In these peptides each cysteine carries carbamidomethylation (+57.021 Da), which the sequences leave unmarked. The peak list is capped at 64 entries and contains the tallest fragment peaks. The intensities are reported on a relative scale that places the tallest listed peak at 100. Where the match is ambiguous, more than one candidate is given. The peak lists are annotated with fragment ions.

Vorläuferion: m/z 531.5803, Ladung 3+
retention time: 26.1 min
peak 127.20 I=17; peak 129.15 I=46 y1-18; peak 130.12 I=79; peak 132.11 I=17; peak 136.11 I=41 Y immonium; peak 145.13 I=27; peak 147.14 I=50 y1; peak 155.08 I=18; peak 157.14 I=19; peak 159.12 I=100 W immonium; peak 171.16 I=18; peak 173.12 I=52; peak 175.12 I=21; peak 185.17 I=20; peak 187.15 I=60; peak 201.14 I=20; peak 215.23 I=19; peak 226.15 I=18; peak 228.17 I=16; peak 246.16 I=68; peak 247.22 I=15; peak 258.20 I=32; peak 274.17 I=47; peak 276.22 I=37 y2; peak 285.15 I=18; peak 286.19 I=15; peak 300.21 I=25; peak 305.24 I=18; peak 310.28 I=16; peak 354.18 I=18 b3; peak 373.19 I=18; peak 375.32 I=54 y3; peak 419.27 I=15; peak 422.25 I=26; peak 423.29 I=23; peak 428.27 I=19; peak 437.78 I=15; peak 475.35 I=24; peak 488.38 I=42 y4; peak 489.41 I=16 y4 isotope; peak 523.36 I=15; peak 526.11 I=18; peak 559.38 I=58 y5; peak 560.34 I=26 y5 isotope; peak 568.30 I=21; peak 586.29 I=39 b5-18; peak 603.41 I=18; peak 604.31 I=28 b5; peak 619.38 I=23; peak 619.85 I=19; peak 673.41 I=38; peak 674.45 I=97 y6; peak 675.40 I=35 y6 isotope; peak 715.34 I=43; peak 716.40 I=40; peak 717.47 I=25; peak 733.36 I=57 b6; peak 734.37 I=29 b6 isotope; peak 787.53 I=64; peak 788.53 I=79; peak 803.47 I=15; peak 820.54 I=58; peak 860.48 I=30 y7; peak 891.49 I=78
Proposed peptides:
1. ESHSYEWDALVEK, probability 99%
Elemental formula: C71H101N17O25
Theoretical neutral mass: 1591.7155 Da
Share of listed intensity explained: 37%
Species: Nitrosopumilus maritimus
Measured neutral mass: 1591.719 Da

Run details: This one is from Nitrosopumilus maritimus SCM1. The protease used was trypsin. Note that the instrument was Orbitrap Fusion. The fragment scans are low resolution (about ±0.5 m/z).